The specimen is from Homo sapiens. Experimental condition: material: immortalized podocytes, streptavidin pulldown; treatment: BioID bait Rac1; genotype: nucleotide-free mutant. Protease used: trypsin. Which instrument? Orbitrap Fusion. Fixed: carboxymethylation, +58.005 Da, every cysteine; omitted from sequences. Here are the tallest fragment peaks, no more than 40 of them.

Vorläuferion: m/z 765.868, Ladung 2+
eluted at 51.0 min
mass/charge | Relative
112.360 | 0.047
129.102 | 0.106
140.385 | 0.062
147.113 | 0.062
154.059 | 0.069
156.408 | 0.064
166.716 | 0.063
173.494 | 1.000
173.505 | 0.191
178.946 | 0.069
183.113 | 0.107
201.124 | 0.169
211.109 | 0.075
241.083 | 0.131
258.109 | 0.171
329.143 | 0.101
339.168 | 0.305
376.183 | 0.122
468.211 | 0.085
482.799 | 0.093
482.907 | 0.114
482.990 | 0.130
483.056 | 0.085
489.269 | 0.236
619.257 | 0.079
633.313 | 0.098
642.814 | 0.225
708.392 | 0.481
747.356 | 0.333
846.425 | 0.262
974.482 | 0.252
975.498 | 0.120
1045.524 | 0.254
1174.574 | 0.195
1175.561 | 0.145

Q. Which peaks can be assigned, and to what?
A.
- y(1)-H2O, 129.102
- y(1), 147.113
- a(2), 201.124
- b(2)-H2O, 211.109
- b(3)-H2O, 339.168
- b(4)-H2O, 468.211
- y(5), 633.313
- y(11)-H2O++, 642.814
- y(6), 747.356
- y(7), 846.425
- y(8), 974.482
- y(9), 1045.524
- y(10), 1174.574

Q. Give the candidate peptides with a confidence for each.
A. EVQEAQVNEEEVK - 99%

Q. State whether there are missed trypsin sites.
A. Missed cleavages: none.